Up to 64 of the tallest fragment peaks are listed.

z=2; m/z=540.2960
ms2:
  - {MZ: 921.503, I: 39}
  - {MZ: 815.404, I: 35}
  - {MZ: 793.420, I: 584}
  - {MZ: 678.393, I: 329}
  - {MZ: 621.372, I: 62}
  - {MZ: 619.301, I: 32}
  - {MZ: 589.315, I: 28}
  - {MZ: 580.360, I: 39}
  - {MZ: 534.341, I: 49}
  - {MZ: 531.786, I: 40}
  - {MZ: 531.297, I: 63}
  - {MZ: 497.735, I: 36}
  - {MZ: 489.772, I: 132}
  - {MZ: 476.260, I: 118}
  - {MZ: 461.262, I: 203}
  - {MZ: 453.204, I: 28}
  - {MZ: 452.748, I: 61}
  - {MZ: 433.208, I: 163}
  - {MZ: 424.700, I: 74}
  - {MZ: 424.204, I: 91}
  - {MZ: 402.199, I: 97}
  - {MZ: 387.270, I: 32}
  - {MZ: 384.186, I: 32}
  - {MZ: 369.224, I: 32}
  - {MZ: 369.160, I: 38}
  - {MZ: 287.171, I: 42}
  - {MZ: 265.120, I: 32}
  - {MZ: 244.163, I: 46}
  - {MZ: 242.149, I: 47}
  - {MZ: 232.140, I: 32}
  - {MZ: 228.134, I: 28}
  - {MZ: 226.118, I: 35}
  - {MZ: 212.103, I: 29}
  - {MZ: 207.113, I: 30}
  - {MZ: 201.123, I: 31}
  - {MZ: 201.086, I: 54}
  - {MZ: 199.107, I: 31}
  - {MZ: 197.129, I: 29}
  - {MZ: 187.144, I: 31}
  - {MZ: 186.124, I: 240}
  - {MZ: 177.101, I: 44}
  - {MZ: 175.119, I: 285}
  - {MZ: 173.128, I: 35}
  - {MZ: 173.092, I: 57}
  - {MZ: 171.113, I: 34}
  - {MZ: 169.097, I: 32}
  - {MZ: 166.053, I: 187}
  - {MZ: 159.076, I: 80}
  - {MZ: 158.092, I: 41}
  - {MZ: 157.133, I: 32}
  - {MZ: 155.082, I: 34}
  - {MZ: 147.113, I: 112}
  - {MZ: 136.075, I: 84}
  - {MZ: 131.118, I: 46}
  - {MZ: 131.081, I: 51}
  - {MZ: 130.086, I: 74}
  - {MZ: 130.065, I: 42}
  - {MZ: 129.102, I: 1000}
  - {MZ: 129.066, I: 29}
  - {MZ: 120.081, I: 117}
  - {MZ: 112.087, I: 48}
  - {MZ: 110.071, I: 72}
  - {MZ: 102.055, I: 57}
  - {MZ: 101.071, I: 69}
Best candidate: TGKDGSFLVR (firm, 99%)
Modifications: none | Cleavages seen: 8 of 9 | Protein: Phosphatidylinositol 3,4,5-trisphosphate 5-phosphatase 1 (INPP5D, Q92835) | Location: 22-31 | Protein's organism: Homo sapiens | Observed mass: 1078.577 Da
Interpreted peaks: 175.12 -> y1, 387.27 -> y3, 534.34 -> y4, 621.37 -> y5, 678.39 -> y6, 793.42 -> y7, 461.26 -> y8++, 489.77 -> y9++, 159.08 -> b2, 287.17 -> b3, 402.20 -> b4, 158.09 -> y1-NH3, 452.75 -> y8-NH3++, 384.19 -> b4-H2O, 131.08 -> a2, 531.79 -> precursor-NH3++, 186.12 -> internal GK, 112.09 -> Imm-R-NH3, 120.08 -> Imm-F

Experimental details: The sample was taken from Homo sapiens. Sample conditions: strain: primary erythroid progenitor (CFU-E) cells; material: whole cell lysate; clinical group: healthy donor; treatment: unstimulated, growth factor deprived; method: label-free LC-MS/MS, Q Exactive. The digestion used trypsin. Tandem mass spectra were obtained by HCD.